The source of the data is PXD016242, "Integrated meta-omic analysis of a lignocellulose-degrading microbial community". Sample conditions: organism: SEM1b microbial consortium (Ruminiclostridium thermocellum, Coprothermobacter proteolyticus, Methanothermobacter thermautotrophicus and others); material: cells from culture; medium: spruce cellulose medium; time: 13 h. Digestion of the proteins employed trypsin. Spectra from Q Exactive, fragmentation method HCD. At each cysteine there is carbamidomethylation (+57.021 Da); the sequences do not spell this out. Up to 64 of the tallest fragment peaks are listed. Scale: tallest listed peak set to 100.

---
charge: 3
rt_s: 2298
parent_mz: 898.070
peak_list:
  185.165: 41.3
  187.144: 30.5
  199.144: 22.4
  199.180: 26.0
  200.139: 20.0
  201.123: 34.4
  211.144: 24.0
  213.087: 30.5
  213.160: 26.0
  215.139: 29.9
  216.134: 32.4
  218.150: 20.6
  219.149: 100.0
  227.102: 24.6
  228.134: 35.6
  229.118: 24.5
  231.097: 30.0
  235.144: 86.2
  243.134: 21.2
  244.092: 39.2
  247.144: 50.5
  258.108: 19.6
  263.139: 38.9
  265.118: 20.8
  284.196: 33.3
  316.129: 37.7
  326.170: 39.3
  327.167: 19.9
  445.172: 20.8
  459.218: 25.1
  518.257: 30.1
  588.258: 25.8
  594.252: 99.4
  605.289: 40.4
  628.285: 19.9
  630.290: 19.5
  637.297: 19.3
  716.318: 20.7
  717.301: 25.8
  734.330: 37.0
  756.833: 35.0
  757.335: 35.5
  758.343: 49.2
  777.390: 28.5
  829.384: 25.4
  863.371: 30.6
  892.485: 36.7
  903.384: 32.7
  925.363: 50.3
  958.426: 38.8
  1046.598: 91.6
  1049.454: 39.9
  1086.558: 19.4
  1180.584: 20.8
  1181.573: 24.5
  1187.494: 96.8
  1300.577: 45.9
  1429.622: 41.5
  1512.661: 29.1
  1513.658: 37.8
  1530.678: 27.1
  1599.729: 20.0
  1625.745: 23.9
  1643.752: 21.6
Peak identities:
- internal TL-CO, 187.144
- internal VT, 201.123
- internal TE-H2O, 213.087
- internal TL, 215.139
- internal SK, 216.134
- internal DL, 229.118
- internal TE, 231.097
- a(2), 235.144
- internal LE, 243.134
- internal EN, 244.092
- y(3)-H2O, 258.108
- b(2), 263.139
- internal WE, 316.129
- internal WEE, 445.172
- internal ESKN, 459.218
- y(5), 518.257
- y(6)-NH3, 588.258
- b(10)++, 594.252
- y(6), 605.289
- b(5), 630.290
- y(7)-H2O, 716.318
- y(7)-NH3, 717.301
- y(7), 734.330
- b(13)-H2O++, 756.833
- b(13)-H2O++ isotope, 757.335
- b(6), 758.343
- b(7), 829.384
- y(8), 863.371
- b(8), 958.426
- y(9), 1049.454
- b(10), 1187.494
- b(11), 1300.577
- b(12), 1429.622
- b(13)-H2O, 1512.661
- b(13)-H2O isotope, 1513.658
- b(13), 1530.678
- b(14)-H2O, 1625.745
- b(14), 1643.752
Peptide: YVTEHQAENDLETLWEESKNEAG (confident)
Modifications: none
Elemental formula: C115H170N30O45
Monoisotopic mass: 2691.1936 Da
Backbone bonds with an ion: 14 of 22
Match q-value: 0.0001
Residues whose order the peaks leave open: Y1-V2, T3-H5, N9-D10, K19-G23